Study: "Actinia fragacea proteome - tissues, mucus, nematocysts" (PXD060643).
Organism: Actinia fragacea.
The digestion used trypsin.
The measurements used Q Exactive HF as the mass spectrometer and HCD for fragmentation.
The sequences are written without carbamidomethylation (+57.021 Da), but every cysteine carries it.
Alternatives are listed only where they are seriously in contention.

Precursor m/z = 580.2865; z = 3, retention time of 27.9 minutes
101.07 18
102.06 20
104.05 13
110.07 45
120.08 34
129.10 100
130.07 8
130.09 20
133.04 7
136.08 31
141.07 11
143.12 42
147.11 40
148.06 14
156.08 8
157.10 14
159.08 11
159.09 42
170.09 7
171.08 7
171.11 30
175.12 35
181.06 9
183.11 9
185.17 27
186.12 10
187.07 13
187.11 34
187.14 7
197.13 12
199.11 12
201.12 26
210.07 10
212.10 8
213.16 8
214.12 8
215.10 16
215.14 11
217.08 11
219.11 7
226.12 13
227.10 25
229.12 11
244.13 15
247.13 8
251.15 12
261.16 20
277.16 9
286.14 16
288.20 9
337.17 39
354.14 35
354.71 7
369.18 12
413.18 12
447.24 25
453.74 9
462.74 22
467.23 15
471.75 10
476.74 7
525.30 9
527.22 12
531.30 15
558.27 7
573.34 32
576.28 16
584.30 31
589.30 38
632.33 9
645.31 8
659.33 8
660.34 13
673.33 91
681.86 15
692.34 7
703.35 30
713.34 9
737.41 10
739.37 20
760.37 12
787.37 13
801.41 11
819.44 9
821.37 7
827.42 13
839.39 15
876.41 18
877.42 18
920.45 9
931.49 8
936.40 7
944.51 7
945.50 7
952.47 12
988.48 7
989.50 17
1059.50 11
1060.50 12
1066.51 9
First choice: TDHIKDELNPEWNK (99%)
Mods: none | Theoretical neutral mass: 1737.8322 Da | Matched intensity: 36% | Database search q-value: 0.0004 | Precursor neutral mass: 1737.838 Da | Residues the ladder does not order: T1-D2, K5-E7
Peaks accounted for:
m/z 102.06: imm. E
m/z 110.07: imm. H
m/z 129.10: y1-H2O
m/z 130.09: y1-NH3
m/z 147.11: y1
m/z 159.09: imm. W
m/z 217.08: b2
m/z 244.13: y2-NH3
m/z 261.16: y2
m/z 337.17: y5++
m/z 354.14: b3
m/z 413.18: internal PEW
m/z 447.24: y3
m/z 467.23: b4
m/z 476.74: b8++
m/z 527.22: internal NPEW
m/z 558.27: y4-H2O
m/z 576.28: y4
m/z 673.33: y5
m/z 692.34: b6-H2O
m/z 787.37: y6
m/z 839.39: b7
m/z 952.47: b8
m/z 1066.51: b9